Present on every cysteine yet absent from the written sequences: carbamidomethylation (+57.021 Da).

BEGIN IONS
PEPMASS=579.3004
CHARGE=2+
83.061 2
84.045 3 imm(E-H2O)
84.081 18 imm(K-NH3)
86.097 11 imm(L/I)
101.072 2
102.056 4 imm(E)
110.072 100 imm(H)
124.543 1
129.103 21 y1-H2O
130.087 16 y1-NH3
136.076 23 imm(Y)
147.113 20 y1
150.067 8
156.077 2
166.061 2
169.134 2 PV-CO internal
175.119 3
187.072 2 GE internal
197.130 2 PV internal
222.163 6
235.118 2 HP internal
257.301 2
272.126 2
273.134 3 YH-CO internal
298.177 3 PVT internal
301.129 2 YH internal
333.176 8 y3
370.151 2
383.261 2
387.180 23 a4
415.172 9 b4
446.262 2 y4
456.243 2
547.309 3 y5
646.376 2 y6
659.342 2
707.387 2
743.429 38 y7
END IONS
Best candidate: GGYHPVTIGEK, almost certain
Chemical formula: C52H80N14O16; Calculated monoisotopic mass: 1156.5877 Da; Precursor error: -1.2 ppm; Intensity explained: 89%; Bond coverage: 6 of 10; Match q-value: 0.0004; Protein: non-specific serine/threonine protein kinase (SMACR_01589, A0A8S8ZWW1); Location: 31-41; Protein's organism: Sordaria macrospora; Observed mass: 1156.586 Da; Order not fixed by the main ion series: G1-H4, G9-E10

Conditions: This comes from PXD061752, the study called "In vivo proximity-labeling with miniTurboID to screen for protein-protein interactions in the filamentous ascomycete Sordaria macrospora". Sample species: Sordaria macrospora. The sample: material: mycelium, biotin affinity-enriched proteins; medium: Biomalt maize medium. Enzyme: trypsin. Data acquired on Q Exactive HF. Fragment m/z values are singly charged equivalents where a charge could be assigned, and as recorded otherwise.